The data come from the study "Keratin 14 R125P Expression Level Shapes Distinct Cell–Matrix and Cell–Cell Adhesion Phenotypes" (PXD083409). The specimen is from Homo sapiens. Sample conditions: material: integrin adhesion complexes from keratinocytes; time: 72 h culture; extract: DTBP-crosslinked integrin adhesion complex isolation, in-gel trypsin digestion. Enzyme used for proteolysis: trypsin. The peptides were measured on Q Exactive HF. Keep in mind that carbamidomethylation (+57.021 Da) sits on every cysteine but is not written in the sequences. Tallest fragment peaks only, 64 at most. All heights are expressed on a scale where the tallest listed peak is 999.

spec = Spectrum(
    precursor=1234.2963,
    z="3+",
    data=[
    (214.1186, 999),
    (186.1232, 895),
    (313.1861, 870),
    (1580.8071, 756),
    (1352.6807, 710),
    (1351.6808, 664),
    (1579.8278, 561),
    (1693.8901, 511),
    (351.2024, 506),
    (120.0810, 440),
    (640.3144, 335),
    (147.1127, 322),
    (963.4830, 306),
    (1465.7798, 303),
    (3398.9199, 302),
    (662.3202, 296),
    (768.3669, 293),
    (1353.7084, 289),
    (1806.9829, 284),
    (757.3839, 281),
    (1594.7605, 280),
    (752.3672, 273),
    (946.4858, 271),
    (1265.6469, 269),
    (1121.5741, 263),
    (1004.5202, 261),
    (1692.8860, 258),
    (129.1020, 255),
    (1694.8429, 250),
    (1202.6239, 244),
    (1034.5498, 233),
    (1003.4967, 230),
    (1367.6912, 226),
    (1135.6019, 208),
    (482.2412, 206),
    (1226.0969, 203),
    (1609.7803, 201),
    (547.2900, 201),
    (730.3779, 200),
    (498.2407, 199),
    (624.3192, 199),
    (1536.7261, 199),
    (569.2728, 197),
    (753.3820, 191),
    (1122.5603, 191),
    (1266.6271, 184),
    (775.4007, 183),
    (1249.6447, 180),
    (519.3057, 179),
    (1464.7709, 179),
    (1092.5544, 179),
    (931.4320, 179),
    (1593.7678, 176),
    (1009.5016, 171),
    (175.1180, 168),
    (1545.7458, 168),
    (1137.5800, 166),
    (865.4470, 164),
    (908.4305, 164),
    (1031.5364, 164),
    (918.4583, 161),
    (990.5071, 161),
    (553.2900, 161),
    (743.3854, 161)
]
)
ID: NVVFSPYGVASVLAM[Oxidation]LQLTTGGETQQQIQAAMGFK
Conf.: medium, 65%
Next best: NVVFSPYGVASVLAMLQLTTGGETQQQIQAAM[Oxidation]GFK - very low, 30%
Protein: Plasminogen activator inhibitor 1 (SERPINE1, P05121)
Protein's organism: Homo sapiens
Neutral mass: 3699.867 Da
Fragment matches under the best match: imm(F) at 120.0810, y(1)-18 at 129.1020, y(1) at 147.1127, a(2) at 186.1232, b(2) at 214.1186, b(3) at 313.1861, y(3) at 351.2024, y(4) at 482.2412, b(5) at 547.2900, y(5) at 553.2900, y(6) at 624.3192, y(7) at 752.3672, y(8) at 865.4470, b(9) at 963.4830, b(10) at 1034.5498, b(11) at 1121.5741, b(12)-18 at 1202.6239, y(11) at 1249.6447, y(14) at 1536.7261, y(15) at 1593.7678, y(15) iso1 at 1594.7605, y(16) at 1694.8429